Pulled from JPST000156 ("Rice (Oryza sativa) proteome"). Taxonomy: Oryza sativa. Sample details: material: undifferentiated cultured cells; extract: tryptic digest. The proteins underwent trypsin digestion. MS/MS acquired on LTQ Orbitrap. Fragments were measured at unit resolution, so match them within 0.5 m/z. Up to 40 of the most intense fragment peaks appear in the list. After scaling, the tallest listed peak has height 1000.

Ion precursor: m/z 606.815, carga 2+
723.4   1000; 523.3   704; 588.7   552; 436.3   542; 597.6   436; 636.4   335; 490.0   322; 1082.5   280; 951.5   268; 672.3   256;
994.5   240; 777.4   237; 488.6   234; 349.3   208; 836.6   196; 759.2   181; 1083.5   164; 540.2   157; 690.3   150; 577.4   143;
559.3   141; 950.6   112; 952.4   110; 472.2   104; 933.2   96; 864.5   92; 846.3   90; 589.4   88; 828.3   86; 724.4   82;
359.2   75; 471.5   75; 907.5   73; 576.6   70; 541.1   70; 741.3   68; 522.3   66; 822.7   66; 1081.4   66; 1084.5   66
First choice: AFSALSLSSSSR, very high
Mods: none
Monoisotopic mass: 1211.6146 Da
Share of listed intensity explained: 65%
Bond coverage: 9 of 11
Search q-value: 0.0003
Organism: Oryza sativa
Precursor neutral mass: 1211.615 Da
Stretches of unproven order: A1-F2, S11-R12
Assignments: 349.3 y3, 359.2 b4-H2O, 436.3 y4, 472.2 b5-H2O, 523.3 y5, 559.3 b6-H2O, 577.4 b6, 597.6 precursor-H2O²⁺, 636.4 y6, 672.3 b7-H2O, 690.3 b7, 723.4 y7, 724.4 y7 iso1, 777.4 b8, 836.6 y8, 864.5 b9, 907.5 y9, 951.5 b10, 952.4 b10 iso1, 994.5 y10